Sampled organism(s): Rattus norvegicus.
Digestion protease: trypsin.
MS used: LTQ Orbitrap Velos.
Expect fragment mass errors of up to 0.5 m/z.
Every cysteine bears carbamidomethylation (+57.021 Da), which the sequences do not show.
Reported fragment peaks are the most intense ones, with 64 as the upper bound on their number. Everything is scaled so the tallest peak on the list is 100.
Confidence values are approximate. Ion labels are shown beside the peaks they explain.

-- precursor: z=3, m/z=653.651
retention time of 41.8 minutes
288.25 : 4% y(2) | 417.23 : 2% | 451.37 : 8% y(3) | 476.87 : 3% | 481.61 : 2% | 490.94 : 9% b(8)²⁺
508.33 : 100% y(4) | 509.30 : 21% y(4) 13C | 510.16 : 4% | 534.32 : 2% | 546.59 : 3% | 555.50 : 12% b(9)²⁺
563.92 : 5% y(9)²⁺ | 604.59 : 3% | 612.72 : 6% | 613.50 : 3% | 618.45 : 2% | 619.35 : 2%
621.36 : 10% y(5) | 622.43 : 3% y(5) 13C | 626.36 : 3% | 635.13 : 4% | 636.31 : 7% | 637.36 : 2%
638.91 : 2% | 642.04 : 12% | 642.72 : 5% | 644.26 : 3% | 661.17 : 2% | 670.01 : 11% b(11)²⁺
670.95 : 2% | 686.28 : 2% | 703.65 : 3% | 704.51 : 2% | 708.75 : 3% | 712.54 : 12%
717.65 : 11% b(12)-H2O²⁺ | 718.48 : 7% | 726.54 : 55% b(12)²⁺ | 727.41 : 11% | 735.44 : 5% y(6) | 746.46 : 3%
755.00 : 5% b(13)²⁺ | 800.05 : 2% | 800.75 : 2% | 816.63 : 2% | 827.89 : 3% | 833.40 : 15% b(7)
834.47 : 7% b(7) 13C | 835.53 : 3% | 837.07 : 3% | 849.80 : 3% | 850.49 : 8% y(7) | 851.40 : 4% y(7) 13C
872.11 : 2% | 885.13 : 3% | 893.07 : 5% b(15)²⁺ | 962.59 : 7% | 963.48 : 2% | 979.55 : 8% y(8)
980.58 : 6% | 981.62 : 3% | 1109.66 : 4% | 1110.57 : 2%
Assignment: FSFHTNVFEDNIGYLR (prob. 99%)
Share of listed intensity explained: 65% | Backbone bonds with an ion: 9 of 15 | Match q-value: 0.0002 | Taxon: Rattus norvegicus